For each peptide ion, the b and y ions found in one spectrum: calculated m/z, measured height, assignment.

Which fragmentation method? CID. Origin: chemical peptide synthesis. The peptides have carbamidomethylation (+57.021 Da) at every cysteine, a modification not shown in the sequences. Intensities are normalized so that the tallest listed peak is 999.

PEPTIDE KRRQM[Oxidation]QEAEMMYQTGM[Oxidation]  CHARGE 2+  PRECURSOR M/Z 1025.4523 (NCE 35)
441.304 5 b3
452.181 2 y4
569.363 4 b4
587.293 5 b9^2
615.244 7 y5
716.398 4 b5
718.334 8 b11^2
746.285 6 y6
799.865 9 b12^2
844.457 12 b6
863.895 13 b13^2
877.325 12 y7
883.354 9 y14^2
914.419 7 b14^2
942.929 61 b15^2
961.405 999 y15^2
973.500 20 b7
1044.537 4 b8
1077.405 9 y9
1173.579 14 b9
1206.448 2 y10
1304.620 3 b10
1334.506 2 y11
1435.660 4 b11
1481.542 4 y12
1598.724 1 b12
1609.600 3 y13
1765.701 6 y14
1884.851 1 b15

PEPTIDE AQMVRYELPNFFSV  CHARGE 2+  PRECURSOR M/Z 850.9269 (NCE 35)
331.143 8 b3
352.187 24 y3
430.212 4 b4
439.713 1 b7^2
496.255 3 b8^2
499.255 13 y4
544.781 1 b9^2
586.313 26 b5
601.803 3 b10^2
613.298 5 y5
636.325 1 y10^2
675.337 140 b11^2
685.859 4 y11^2
710.351 745 y6
748.871 417 b12^2
749.376 417 b6
751.379 10 y12^2
792.387 140 b13^2
815.408 3 y13^2
823.435 137 y7
878.419 149 b7
952.477 11 y8
991.503 999 b8
1088.556 17 b9
1115.541 20 y9
1202.599 36 b10
1271.642 20 y10
1349.667 90 b11
1370.710 8 y11
1496.735 13 b12
1501.751 9 y12

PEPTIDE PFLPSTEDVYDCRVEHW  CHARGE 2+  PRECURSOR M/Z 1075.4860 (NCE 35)
342.156 26 y2
358.213 34 b3
471.199 8 y3
542.297 11 b5
570.267 16 y4
632.282 5 y9^2
643.345 21 b6
689.796 3 y10^2
726.368 46 y5
754.317 22 y11^2
772.388 42 b7
804.841 28 y12^2
840.390 12 b14^2
848.357 42 y13^2
886.399 420 y6
887.415 261 b8
896.883 999 y14^2
904.912 26 b15^2
953.425 368 y15^2
973.441 513 b16^2
986.483 47 b9
1001.426 101 y7
1026.960 64 y16^2

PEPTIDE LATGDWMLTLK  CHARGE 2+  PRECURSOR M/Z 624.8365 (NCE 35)
185.128 74 b2
260.197 61 y2
286.176 76 b3
303.188 2 y5^2
343.198 32 b4
361.245 246 y3
396.228 10 y6^2
458.225 91 b5
474.329 158 y4
482.252 10 y8^2
532.776 970 y9^2
568.294 65 y10^2
605.369 160 y5
644.304 54 b6
775.344 61 b7
791.448 301 y6
888.428 155 b8
906.475 168 y7
963.497 375 y8
989.476 60 b9
1064.544 999 y9
1102.560 49 b10
1135.582 89 y10